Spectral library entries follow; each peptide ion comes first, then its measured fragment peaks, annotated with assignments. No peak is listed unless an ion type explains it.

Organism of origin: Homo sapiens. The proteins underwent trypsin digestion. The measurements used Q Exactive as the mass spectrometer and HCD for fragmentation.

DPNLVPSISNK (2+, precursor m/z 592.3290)
84.082 = 0.10 <imm K-NH3> | 86.097 = 0.62 <imm L/I> | 87.056 = 0.34 <imm N> | 88.040 = 0.03 <a1> | 129.104 = 0.22 <y1-H2O> |
130.088 = 0.06 <y1-NH3> | 147.115 = 0.15 <y1> | 173.129 = 0.05 <int SI-CO> | 183.115 = 0.03 <int SI-H2O> | 184.110 = 0.03 <int PN-CO> |
185.094 = 0.21 <a2> | 195.079 = 0.05 <b2-H2O> | 200.143 = 0.06 <int NL-CO> | 201.125 = 0.06 <int SI> | 202.085 = 0.03 <int SN> |
212.106 = 0.15 <int PN> | 213.089 = 0.17 <b2> | 228.136 = 0.07 <int NL> | 261.159 = 0.07 <y2> | 280.170 = 0.05 <int PSI-H2O> |
298.178 = 0.03 <int PSI> | 309.120 = 0.05 <b3-H2O> | 310.111 = 0.04 <b3-NH3> | 315.170 = 0.05 <int ISN> | 323.188 = 0.03 <y6++> |
325.192 = 0.10 <int PNL> | 327.133 = 0.36 <b3> | 348.192 = 0.18 <y3> | 385.214 = 0.05 <int PSIS> | 412.225 = 0.15 <a4> |
422.211 = 0.04 <b4-H2O> | 423.195 = 0.05 <b4-NH3> | 440.219 = 0.34 <b4> | 461.271 = 0.05 <y4> | 499.257 = 0.03 <int PSISN> |
511.295 = 0.05 <a5> | 522.262 = 0.04 <b5-NH3> | 539.291 = 0.12 <b5> | 548.305 = 0.05 <y5> | 583.805 = 0.03 <precursor-NH3++> |
627.355 = 0.05 <y6-H2O> | 645.363 = 1.00 <y6> | 726.413 = 0.03 <y7-H2O> | 727.406 = 0.04 <y7-NH3> | 744.433 = 0.35 <y7> |
857.523 = 0.07 <y8> | 971.562 = 0.07 <y9>
Certainty: confident, 99%

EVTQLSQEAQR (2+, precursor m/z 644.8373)
101.073 = 0.09 <imm Q> | 102.056 = 0.04 <a1> | 158.093 = 0.02 <y1-NH3> | 175.121 = 0.18 <y1> | 201.126 = 0.48 <a2> |
211.109 = 0.10 <b2-H2O> | 212.106 = 0.10 <int TQ-H2O> | 214.157 = 0.02 <int QL-CO> | 229.121 = 0.23 <b2> | 230.117 = 0.46 <int TQ> |
242.152 = 0.02 <int QL> | 286.150 = 0.02 <y2-NH3> | 303.180 = 0.07 <y2> | 312.159 = 0.19 <b3-H2O> | 330.172 = 0.05 <b3> |
343.202 = 0.05 <int TQL> | 351.169 = 0.02 <y6-NH3++> | 357.181 = 0.02 <y3-NH3> | 374.217 = 0.11 <y3> | 440.225 = 0.11 <b4-H2O> |
458.226 = 0.06 <b4> | 471.252 = 0.10 <y8-H2O++> | 471.747 = 0.04 <y8-NH3++> | 503.264 = 0.14 <y4> | 522.270 = 0.04 <y9-NH3++> |
530.770 = 0.03 <y9++> | 553.299 = 0.06 <b5-H2O> | 571.309 = 0.04 <b5> | 613.296 = 0.02 <y5-H2O> | 614.288 = 0.03 <y5-NH3> |
631.329 = 0.20 <y5> | 636.319 = 0.04 <precursor-NH3++> | 701.324 = 0.06 <y6-NH3> | 718.355 = 1.00 <y6> | 813.413 = 0.04 <y7-H2O> |
814.416 = 0.04 <y7-NH3> | 831.441 = 0.68 <y7> | 942.470 = 0.07 <y8-NH3> | 959.494 = 0.22 <y8> | 1060.547 = 0.34 <y9>
Certainty: confident, 99%